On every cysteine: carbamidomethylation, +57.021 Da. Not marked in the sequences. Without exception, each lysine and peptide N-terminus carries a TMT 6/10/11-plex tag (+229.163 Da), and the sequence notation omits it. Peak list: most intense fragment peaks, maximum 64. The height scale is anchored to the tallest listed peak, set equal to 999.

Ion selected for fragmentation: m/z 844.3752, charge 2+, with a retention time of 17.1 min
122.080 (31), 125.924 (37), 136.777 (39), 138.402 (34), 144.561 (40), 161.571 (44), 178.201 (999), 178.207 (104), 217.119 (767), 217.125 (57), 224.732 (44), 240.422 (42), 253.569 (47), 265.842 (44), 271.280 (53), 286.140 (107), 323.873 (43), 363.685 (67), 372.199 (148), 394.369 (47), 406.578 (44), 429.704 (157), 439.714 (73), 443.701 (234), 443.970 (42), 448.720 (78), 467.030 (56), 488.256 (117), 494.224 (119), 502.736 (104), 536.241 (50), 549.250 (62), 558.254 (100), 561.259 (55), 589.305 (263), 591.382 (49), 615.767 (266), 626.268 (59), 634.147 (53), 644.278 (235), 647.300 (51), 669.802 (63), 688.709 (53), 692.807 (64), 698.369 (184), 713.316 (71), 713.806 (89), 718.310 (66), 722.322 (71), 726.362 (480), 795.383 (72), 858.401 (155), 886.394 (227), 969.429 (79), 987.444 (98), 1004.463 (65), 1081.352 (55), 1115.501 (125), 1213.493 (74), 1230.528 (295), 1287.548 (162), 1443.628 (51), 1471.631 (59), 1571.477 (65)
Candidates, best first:
* EETHCTQDGPSPT	0.99
Chemical formula: C65[13C]4H107N18[15N]O28S
Explained intensity: 52%
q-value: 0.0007
Source protein: Lysosome-associated membrane glycoprotein 1 (Lamp1, P11438)
Fragment matches: y2 217.119 | b4 726.362 | b8 1230.528 | b8(2+) 615.767 | b3 589.305 | b9(2+) 644.278 | b5 886.394 | a4 698.369 | b9 1287.548 | a5 858.401 | b7 1115.501 | b6(2+) 494.224 | b2 488.256 | y3-H2O 286.140 | b7(2+) 558.254 | b6 987.444 | b6-H2O 969.429 | b8-NH3 1213.493 | b10(2+) 692.807 | b7-H2O(2+) 549.250 | b11 1471.631

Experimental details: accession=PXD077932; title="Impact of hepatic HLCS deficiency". The origin of the sample is Mus musculus. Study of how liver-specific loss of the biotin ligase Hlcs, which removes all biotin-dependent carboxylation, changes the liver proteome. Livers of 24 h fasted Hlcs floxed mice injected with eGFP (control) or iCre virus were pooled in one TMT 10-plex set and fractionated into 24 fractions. Protease: trypsin. The spectra come from Orbitrap Fusion Lumos, and fragmentation was by HCD.